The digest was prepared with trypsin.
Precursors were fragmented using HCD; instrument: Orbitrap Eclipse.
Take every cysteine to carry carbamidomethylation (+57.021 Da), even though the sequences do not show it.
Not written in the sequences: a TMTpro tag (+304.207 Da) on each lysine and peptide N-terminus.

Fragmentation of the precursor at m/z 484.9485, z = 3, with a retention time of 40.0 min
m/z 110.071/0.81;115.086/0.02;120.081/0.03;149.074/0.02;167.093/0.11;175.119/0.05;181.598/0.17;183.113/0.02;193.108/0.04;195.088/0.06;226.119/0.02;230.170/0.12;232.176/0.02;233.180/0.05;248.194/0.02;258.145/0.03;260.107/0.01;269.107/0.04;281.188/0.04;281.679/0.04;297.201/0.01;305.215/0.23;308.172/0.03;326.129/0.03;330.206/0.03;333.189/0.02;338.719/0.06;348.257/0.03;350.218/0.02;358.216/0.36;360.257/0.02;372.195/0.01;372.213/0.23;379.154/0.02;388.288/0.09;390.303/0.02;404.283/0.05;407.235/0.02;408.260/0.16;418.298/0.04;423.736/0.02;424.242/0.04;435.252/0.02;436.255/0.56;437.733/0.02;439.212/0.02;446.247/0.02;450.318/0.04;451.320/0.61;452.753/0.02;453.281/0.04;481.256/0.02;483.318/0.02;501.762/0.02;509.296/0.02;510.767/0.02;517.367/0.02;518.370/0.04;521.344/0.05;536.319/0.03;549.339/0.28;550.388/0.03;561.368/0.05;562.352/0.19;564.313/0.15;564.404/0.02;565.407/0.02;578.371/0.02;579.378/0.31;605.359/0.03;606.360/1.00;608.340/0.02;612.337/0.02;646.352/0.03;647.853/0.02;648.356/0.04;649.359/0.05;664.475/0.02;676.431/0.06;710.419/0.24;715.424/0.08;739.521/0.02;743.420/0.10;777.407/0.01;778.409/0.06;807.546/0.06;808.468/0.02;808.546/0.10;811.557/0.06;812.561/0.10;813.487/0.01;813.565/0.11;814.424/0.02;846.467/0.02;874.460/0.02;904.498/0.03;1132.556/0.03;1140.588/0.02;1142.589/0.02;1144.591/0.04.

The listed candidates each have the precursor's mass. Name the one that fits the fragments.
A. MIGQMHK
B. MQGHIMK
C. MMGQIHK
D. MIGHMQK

D: MIGHMQK.

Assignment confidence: 99%
Interpreted peaks:
110.071  immonium H
167.093  int(GH-CO)
195.088  int(GH)
260.107  int(MQ)
269.107  int(HM)
281.679  y2-NH3^2
305.215  intact tag
308.172  int(IGH)
326.129  int(GHM)
372.213  b4^2
408.260  a1
424.242  y4^2
436.255  b1
437.733  b5^2
439.212  int(IGHM)
451.320  y1
452.753  y5^2
501.762  b6^2
509.296  y6^2
521.344  a2
549.339  b2
561.368  y2-H2O
562.352  y2-NH3
578.371  a3
579.378  y2
606.360  b3
710.419  y3
715.424  a4
743.420  b4
846.467  a5
874.460  b5
904.498  y5